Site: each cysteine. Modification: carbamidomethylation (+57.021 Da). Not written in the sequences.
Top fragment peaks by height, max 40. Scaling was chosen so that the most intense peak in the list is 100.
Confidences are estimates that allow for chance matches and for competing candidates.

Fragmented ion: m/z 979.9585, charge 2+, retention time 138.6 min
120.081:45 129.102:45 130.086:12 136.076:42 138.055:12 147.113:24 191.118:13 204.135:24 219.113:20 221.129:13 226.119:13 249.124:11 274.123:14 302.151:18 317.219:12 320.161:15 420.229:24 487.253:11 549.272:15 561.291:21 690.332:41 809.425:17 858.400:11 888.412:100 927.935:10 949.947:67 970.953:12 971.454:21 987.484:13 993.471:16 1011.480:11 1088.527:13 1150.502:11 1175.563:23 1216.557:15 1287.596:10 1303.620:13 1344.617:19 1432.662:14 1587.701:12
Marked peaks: 147.113 = y1, 420.229 = y3, 549.272 = y4, 809.425 = y6, 1216.557 = y9, 1287.596 = y10, 1344.617 = y11, 1587.701 = y13, 858.400 = y14^2+, 487.253 = b4, 1150.502 = b10, 129.102 = y1-H2O, 130.086 = y1-NH3, 226.119 = b2-H2O, 970.953 = precursor-H2O^2+, 971.454 = precursor-NH3^2+, 274.123 = int. CL, 120.081 = immonium F, 136.076 = immonium Y
Hits: {"KDKDQGAYEDFLECLK": "near certain"}
Modified residues: only the fixed ones; Cleavages seen: 10 of 15; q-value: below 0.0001; Residues the ladder does not order: K1-D2, Y8-D10, F11-L12, C14-L15

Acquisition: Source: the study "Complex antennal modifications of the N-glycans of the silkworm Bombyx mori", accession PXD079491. The sample was obtained from Bombyx mori. The sample: extract: HILIC glycopeptide enrichment, trypsin in-solution digest. Proteolysis: trypsin. Fragmentation was carried out by HCD, with Q Exactive HF as the instrument.